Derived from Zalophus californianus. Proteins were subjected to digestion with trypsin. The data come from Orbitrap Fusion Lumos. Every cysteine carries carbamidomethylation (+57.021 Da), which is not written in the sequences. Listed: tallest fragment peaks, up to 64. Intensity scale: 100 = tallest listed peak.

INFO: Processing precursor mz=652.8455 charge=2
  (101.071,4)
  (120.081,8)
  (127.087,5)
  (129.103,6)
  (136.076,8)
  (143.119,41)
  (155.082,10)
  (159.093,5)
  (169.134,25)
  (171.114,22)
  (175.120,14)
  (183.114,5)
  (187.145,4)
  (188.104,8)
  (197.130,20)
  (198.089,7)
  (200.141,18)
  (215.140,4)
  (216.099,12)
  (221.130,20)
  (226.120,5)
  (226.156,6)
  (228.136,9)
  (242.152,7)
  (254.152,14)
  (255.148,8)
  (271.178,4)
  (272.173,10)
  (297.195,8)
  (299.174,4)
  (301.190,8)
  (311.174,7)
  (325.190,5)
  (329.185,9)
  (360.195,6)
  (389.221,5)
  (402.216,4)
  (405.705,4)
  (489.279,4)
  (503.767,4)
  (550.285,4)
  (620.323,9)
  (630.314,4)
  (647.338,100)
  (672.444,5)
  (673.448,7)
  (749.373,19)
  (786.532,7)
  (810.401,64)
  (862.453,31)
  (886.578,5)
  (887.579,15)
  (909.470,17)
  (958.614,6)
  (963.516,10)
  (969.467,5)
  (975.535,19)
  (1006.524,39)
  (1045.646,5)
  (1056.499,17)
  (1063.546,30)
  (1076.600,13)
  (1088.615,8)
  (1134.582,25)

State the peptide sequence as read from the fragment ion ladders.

Precursor m/z 652.8455, charge 2+, neutral mass 1303.676 Da.

Series: y; read from: C-terminus; start: water plus a proton (19.018):
y1 175.120: +156.102 = R
y2 272.173: +97.053 = P
y4 550.285: +278.112 = a gap, perhaps F + M
y5 647.338: +97.053 = P
y6 810.401: +163.063 = Y
y7 909.470: +99.069 = V
y8 1006.524: +97.054 = P
y9 1063.546: +57.022 = G
y10 1134.582: +71.036 = A
Gap from the last y ion to MH+: 170.10 = a gap, perhaps A + V, or G + L/I

b ions: N-terminus first, starting mass one proton (1.007):
b2 171.114: +170.107 = a gap, perhaps A + V, or G + L/I
b3 242.152: +71.038 = A
b4 299.174: +57.022 = G

These singly charged ions give only part of the sequence: <gap 170.107>AGPVYP<gap 278.112>PR.

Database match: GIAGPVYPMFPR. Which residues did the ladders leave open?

GI accounts for the 170.107 gap (calc. 170.106).
MF accounts for the 278.112 gap (calc. 278.109).
The peptide's calculated mass is 1303.675 Da.

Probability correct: 99%
Assignments: 120.08 imm F | 127.09 internal GP-CO | 136.08 imm Y | 143.12 a2 | 155.08 internal GP | 169.13 internal PV-CO | 171.11 b2 | 175.12 y1 | 197.13 internal PV | 226.12 internal AGP | 242.15 b3 | 254.15 internal GPV | 255.15 y2-NH3 | 271.18 a4 | 272.17 y2 | 299.17 b4 | 325.19 internal AGPV | 360.20 internal PVY | 402.22 y3-NH3 | 405.71 y6²⁺ | 503.77 y8²⁺ | 550.29 y4 | 630.31 y5-NH3 | 647.34 y5 | 810.40 y6 | 909.47 y7 | 1006.52 y8 | 1063.55 y9 | 1134.58 y10